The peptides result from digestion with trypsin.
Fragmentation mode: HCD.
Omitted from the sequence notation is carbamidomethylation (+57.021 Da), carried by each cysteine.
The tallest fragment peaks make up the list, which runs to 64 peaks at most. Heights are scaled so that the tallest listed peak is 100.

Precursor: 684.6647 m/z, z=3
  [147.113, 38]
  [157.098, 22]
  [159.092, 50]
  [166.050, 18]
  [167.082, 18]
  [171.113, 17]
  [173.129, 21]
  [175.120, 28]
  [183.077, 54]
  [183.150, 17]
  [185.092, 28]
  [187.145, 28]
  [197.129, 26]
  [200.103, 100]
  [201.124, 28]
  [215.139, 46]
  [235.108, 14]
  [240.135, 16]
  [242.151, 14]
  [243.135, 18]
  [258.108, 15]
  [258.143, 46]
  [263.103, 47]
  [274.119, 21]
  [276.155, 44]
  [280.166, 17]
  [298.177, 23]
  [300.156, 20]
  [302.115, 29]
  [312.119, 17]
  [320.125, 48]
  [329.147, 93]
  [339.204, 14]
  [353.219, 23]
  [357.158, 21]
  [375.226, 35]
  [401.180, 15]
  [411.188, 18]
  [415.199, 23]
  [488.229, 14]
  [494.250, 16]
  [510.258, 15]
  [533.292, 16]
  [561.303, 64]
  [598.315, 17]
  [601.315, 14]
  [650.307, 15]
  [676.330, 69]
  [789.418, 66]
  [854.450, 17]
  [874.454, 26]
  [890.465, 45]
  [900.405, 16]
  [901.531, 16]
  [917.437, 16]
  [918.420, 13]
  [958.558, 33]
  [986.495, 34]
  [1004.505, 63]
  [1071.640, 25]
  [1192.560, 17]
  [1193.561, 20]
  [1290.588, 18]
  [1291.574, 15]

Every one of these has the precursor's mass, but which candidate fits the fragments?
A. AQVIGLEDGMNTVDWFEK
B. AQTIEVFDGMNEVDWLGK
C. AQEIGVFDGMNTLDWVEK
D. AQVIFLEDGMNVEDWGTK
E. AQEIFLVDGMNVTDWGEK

AQEIGVFDGMNTLDWVEK, listed as C. b and y ions matched in the spectrum: 3 for A, 3 for B, 13 for C, 2 for D and 4 for E.

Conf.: confident, 99%
Peak labels: 147.113 [y1+], 157.098 [int. GV], 159.092 [immonium W], 171.113 [int. IG], 183.077 [b2-NH3+], 187.145 [int. TL-CO], 197.129 [int. TL-H2O], 200.103 [b2+], 215.139 [int. TL], 235.108 [int. FD-CO], 243.135 [int. EI], 258.108 [int. QE], 258.143 [y2-H2O+], 263.103 [int. FD], 274.119 [int. DW-CO], 276.155 [y2+], 300.156 [int. EIG], 302.115 [int. DW], 312.119 [b3-NH3+], 320.125 [int. FDG], 329.147 [b3+], 375.226 [y3+], 401.180 [int. DWV], 415.199 [int. LDW], 494.250 [y8-NH3++], 561.303 [y4+], 598.315 [b6+], 676.330 [y5+], 789.418 [y6+], 890.465 [y7+], 900.405 [b9-NH3+], 917.437 [b9+], 918.420 [y16-NH3++], 986.495 [y8-H2O+], 1004.505 [y8+], 1192.560 [y10+], 1193.561 [y10+ 13C]